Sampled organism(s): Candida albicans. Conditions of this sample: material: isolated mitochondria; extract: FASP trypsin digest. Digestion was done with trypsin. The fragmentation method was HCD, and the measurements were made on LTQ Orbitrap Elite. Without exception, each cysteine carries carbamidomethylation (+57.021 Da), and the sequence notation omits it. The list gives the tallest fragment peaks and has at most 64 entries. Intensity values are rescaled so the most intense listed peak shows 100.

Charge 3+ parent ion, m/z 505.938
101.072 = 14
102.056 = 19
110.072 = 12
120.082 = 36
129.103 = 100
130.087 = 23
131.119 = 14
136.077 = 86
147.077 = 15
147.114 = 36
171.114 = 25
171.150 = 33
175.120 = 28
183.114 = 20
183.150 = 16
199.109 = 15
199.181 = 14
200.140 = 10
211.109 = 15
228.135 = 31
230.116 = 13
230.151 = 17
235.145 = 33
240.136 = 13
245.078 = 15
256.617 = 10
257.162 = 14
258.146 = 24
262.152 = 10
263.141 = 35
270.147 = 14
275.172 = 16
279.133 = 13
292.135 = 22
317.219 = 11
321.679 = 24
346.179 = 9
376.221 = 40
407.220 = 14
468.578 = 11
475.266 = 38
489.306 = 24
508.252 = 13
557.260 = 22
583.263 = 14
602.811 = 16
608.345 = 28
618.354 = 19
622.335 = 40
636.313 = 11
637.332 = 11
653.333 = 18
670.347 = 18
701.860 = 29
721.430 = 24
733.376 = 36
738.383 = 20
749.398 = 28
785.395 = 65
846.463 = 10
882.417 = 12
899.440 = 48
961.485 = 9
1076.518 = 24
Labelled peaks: immonium Q at 101.072 | immonium E at 102.056 | y1-H2O at 129.103 | y1-NH3 at 130.087 | y1 at 147.114 | a2 at 183.150 | y2-H2O at 257.162 | y2-NH3 at 258.146 | y2 at 275.172 | y3 at 376.221 | y4 at 489.306 | PTKDD internal at 557.260 | y10^2 at 602.811 | y5 at 618.354 | y11^2 at 653.333 | b6 at 670.347 | y12^2 at 701.860 | y6 at 733.376 | y7 at 846.463 | y8 at 961.485 | y9 at 1076.518
Possible peptides: {"LPTKDDIDELTQK": "99%"}
Molecular formula: C65H110N16O25
Bond coverage: 12 of 12
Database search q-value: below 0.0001
Source protein: MICOS complex subunit MIC60 (MIC60, Q5A044)
Taxon: Candida albicans
Observed mass: 1514.792 Da
Order not shown by the fragments: none
Likely co-fragmented peptide: INYFNVSR, charge 2, m/z 506.77; its peaks: y1 at 175.120 | b2 at 228.135 | y2 at 262.152 | y4 at 475.266 | y5 at 622.335 | y6 at 785.395 | y7 at 899.440